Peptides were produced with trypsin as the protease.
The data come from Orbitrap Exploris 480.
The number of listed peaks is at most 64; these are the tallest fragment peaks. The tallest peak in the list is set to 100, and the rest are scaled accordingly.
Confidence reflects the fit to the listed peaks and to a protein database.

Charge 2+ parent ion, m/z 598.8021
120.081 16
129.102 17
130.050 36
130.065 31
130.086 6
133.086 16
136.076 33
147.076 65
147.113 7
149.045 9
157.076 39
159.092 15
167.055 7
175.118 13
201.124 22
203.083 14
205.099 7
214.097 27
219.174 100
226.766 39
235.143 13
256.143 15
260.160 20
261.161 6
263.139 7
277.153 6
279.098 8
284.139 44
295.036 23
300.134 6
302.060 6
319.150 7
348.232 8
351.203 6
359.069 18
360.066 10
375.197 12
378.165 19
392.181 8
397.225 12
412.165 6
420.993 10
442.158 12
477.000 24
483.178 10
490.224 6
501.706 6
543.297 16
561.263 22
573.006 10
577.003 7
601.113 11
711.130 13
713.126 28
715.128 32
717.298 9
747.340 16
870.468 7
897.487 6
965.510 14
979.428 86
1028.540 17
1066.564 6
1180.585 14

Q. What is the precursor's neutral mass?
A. Using (m/z − 1.00728) × 2, the mass is 1195.590 Da.

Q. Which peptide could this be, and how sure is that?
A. VYDYLPWIQ [almost certain]

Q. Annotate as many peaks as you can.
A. 147.076 = y(1), 130.050 = y(1)-NH3, 136.076 = imm. Y, 260.160 = y(2), 378.165 = b(3), 543.297 = y(4), 159.092 = imm. W, 235.143 = a(2), 263.139 = b(2)